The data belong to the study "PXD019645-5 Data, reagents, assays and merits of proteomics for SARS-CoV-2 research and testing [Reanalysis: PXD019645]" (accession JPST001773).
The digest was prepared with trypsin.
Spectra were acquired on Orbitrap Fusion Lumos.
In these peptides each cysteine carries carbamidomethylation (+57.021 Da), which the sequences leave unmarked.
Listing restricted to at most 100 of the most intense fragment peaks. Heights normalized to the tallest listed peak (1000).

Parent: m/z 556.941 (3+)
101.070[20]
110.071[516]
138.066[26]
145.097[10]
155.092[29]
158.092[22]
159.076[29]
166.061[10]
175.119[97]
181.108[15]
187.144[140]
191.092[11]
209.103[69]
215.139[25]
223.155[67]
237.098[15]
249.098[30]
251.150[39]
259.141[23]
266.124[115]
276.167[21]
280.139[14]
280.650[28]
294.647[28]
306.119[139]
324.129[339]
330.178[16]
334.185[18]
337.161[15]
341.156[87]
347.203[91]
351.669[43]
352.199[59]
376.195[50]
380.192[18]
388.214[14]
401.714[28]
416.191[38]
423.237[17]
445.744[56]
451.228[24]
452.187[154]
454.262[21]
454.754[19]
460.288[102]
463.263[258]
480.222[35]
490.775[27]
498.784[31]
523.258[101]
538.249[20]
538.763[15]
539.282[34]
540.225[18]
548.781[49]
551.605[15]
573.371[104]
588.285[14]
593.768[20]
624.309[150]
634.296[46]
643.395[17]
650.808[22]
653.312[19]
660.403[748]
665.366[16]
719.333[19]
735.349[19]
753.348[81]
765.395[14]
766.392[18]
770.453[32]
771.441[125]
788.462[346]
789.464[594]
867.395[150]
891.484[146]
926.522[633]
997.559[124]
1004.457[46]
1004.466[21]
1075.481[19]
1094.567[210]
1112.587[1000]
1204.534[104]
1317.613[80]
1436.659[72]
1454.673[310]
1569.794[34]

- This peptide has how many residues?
  It has 14 residues.

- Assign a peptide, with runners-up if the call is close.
  TLHIEAHNETFSNR (confident)

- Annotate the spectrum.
  imm. H 110.071
y1-NH3 158.092
y1 175.119
a2 187.144
b2 215.139
b3-H2O 334.185
b3 352.199
y3 376.195
internal HIE 380.192
b7²⁺ 401.714
internal HIEA 451.228
internal EAHN 452.187
y4 523.258
y9²⁺ 538.249
y10-H2O²⁺ 593.768
y5 624.309
y11-NH3²⁺ 650.808
b6 665.366
y12-NH3²⁺ 719.333
y6-H2O 735.349
y6 753.348
y7 867.395
y8 1004.457
y9 1075.481
y10 1204.534
y11 1317.613
y12-H2O 1436.659
y12 1454.673

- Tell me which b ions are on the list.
  b2, b3, b6 and b7.

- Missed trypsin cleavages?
  Count: 0.

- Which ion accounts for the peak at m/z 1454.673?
  At m/z 1454.673: y12, corresponding to the last 12 residues (HIEAHNETFSNR), charge 1+.